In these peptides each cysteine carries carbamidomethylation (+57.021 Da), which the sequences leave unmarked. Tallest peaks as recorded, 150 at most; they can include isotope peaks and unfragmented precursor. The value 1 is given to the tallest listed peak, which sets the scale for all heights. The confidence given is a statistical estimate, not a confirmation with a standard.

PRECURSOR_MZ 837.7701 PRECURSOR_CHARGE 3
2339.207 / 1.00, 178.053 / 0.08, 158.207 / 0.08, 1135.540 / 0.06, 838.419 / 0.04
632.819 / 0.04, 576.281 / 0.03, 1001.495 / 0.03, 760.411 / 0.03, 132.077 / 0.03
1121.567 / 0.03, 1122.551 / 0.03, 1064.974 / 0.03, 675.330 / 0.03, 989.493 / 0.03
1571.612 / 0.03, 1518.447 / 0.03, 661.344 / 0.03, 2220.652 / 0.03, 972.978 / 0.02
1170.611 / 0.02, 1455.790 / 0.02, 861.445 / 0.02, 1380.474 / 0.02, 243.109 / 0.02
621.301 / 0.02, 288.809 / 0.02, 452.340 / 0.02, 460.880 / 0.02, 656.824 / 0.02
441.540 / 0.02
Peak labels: y6 (661.344); y7 (760.411); y18^2+ (972.978); y21^2+ (1121.567)
First choice: TAPPVTNNSEIQASEVLVAADKEK
Certainty: about even
Precursor neutral mass: 2510.288 Da

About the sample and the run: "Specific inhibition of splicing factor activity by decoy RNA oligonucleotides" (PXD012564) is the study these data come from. Species of origin: Homo sapiens. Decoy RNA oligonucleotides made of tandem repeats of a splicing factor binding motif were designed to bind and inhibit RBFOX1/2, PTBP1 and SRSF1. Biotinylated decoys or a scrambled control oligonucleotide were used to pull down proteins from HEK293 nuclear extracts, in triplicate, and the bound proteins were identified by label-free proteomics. Conditions of this sample: strain: HEK293; material: nuclear extract; extract: biotinylated RNA oligonucleotide pull-down. Protease for the digest: trypsin. The data come from Q Exactive. Fragment peaks have been charge-reduced to 1+ wherever their charge could be determined.